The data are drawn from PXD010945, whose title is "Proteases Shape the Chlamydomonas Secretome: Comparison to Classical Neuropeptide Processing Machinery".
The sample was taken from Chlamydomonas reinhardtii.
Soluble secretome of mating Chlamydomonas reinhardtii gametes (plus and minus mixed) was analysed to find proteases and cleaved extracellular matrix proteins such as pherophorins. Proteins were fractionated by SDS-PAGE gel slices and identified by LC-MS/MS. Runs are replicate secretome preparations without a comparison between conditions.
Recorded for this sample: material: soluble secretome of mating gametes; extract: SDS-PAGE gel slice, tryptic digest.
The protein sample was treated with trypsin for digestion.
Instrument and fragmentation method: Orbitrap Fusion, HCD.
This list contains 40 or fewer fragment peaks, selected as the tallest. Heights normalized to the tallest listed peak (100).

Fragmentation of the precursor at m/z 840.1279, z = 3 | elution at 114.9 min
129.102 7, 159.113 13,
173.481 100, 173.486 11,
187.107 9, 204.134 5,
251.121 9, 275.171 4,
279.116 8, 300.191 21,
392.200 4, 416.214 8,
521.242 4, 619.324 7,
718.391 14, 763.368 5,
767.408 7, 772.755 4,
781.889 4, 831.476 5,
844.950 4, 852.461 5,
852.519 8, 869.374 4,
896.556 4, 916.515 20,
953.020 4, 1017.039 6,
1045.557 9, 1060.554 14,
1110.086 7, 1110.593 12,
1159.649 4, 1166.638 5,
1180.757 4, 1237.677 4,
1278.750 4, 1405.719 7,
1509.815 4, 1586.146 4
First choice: SVLVSESLGLKPYENAIVAAMAAGK
ID confidence: very strong
Mods: none
Molecular formula: C112H188N28O35S
Calculated monoisotopic mass: 2517.3513 Da
Precursor error: +4.2 ppm
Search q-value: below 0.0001
From protein: Uncharacterized protein (CHLRE_14g630847v5, A8IUU3)
Neutral mass: 2517.362 Da
Peak assignments:
129.102: y1-H2O
159.113: a2
187.107: b2
204.134: y2
275.171: y3
300.191: b3
619.324: y7
718.391: y8
767.408: y15 2+
831.476: y9
852.461: y17 2+
1017.039: y20 2+
1060.554: y21 2+
1110.086: y22 2+
1110.593: y22 2+ iso1
1166.638: y23 2+
1405.719: y14
Another precursor seems to contribute: MFLELEPVDIVM(ox)VK, 2+, precursor 839.94. Ions: b2 279.116, b3 392.200, b4 521.242, b6 763.368, y8 916.515, y9 1045.557